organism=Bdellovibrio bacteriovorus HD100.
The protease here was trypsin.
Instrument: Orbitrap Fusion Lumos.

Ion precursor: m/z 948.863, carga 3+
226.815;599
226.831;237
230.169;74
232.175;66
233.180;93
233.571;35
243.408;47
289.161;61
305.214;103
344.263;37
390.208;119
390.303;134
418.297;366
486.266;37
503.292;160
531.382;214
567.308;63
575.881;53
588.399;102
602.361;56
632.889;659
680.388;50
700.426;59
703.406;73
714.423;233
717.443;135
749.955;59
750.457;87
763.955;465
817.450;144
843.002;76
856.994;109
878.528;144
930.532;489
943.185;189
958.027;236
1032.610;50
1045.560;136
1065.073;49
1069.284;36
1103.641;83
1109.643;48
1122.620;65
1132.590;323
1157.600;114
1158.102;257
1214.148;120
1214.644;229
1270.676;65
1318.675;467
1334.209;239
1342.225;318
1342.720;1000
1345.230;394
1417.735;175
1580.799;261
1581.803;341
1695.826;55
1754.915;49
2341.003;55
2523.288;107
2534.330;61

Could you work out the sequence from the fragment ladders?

Converting the precursor at m/z 948.863 (3+) to neutral mass gives 2843.567 Da.

y series, C-terminal end first, starting from the mass of water plus a proton (19.018):
y2 289.161: +270.143 = perhaps N + R (order unknown)
y3 390.208: +101.047 = T
y4 503.292: +113.084 = L/I
y5 602.361: +99.069 = V
y6 703.406: +101.045 = T
y7 817.450: +114.044 = N
y8 930.532: +113.082 = L/I
y9 1045.560: +115.028 = D
y10 1132.590: +87.030 = S
y11 1318.675: +186.085 = W
y12 1417.735: +99.060 = V
y13 1580.799: +163.064 = Y
y14 1695.826: +115.027 = D
Last y -> MH+ (whole peptide): 1148.75 = a gap (residues unknown)

b ladder as read from the N-terminus, with a proton (1.007) as the base:
b1 418.297: +417.290 = L/I with the terminal +304.21
b2 531.382: +113.085 = L/I
b3 588.399: +57.017 = G
b4 717.443: +129.044 = E

Given the precursor mass, the b ion at 717.443 and the y ion at 1695.826 break bonds that are 432.31 apart: K(+304.21)

These steps get as far as [+304.2071]-LLGEK[+304.2071]DYVWSDLNTVLT{270.143}, leaving the gaps open. L = Leu or Ile.

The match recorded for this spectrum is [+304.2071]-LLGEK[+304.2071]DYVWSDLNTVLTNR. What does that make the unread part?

- NR: calculated 270.144, observed 270.143
Whole peptide: calculated 2843.568 Da, measured 2843.567.

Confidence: 99%
Fragment assignments: y2 = 289.16, whole tag = 305.21, y3 = 390.21, a1 = 390.30, b1 = 418.30, y4-17 = 486.27, y4 = 503.29, b2 = 531.38, b3 = 588.40, y5 = 602.36, b6^2 = 632.89, y6 = 703.41, b7^2 = 714.42, b4 = 717.44, b8^2 = 763.96, y7 = 817.45, b9^2 = 856.99, y8 = 930.53, p-17^3 = 943.19, b11^2 = 958.03, y9 = 1045.56, y10 = 1132.59, y17^2 = 1157.60, y17^2 isotope = 1158.10, y18^2 = 1214.15, y18^2 isotope = 1214.64, y11 = 1318.68, y12 = 1417.74, y13 = 1580.80, y13 isotope = 1581.80, y14 = 1695.83